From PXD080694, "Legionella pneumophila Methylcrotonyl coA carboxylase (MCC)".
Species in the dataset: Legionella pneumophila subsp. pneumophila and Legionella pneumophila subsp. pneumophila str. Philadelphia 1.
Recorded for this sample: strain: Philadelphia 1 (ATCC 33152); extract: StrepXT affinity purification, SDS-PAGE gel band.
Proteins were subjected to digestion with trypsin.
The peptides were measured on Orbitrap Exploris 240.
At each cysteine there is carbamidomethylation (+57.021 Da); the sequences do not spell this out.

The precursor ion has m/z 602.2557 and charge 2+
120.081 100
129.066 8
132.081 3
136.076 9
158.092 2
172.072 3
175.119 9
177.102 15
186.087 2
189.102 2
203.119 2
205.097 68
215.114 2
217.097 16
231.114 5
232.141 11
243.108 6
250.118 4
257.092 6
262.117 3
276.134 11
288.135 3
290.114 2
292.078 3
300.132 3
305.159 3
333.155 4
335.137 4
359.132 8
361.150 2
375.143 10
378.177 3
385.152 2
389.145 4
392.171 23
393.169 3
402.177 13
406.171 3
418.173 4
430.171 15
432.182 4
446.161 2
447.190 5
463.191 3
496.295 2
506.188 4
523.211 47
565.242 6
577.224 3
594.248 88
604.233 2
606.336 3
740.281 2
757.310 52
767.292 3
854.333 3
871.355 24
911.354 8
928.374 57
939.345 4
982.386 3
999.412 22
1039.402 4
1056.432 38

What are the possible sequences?
FGAGNYAMCGR
Reliability: confident

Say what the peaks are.
120.08 is F immonium, 594.25 is y5, 205.10 is b2, 928.37 is y8, 757.31 is y6, 523.21 is y4, 1056.43 is y10, 871.36 is y7, 392.17 is y3, 999.41 is y9, 177.10 is a2, 430.17 is b5-NH3, 232.14 is y2, 276.13 is b3, 375.14 is y3-NH3, 175.12 is y1, 136.08 is Y immonium, 129.07 is int(GA), 911.35 is y8-NH3, 243.11 is int(AGN), 506.19 is y4-NH3, 333.16 is b4, 335.14 is int(GNY), 1039.40 is y10-NH3, 300.13 is int(GAGN), 292.08 is int(MC), 854.33 is y7-NH3, 305.16 is a4, 172.07 is int(GN), 982.39 is y9-NH3, 406.17 is int(AGNY), 577.22 is y5-NH3, 158.09 is y1-NH3, 740.28 is y6-NH3, 186.09 is int(GAG), 215.11 is y2-NH3

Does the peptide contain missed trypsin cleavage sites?
Missed cleavages: none.